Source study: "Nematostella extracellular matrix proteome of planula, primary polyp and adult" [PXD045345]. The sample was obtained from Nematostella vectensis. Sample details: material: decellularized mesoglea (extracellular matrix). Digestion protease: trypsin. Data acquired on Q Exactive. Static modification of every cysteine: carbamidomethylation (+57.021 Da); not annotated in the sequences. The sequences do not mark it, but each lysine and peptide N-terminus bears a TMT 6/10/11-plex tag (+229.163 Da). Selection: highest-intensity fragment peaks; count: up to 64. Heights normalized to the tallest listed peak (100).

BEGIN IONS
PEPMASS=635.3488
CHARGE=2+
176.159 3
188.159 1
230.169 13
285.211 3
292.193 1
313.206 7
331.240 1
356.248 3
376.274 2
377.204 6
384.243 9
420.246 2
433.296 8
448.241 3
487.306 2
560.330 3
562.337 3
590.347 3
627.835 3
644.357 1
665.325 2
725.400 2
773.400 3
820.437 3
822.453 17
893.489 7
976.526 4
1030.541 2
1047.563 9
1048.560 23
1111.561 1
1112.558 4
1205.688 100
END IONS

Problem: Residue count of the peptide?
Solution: Residue count: 7.

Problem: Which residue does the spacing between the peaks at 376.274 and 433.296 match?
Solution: The match is glycine (G): gap 57.022, residue mass 57.021.

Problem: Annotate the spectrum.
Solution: 822.45: y5 | 230.17: tag ion | 384.24: b2-CH4SO | 433.30: y2 | 893.49: y6 | 377.20: b1 | 562.34: y3 | 773.40: b5-CH4SO | 448.24: b2 | 725.40: y4 | 376.27: y1 | 420.25: a2 | 644.36: b4-CH4SO

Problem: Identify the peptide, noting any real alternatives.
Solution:
#1 M(ox)APYEGK (prob. 99%)

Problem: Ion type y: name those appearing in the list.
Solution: y1, y2, y3, y4, y5 and y6.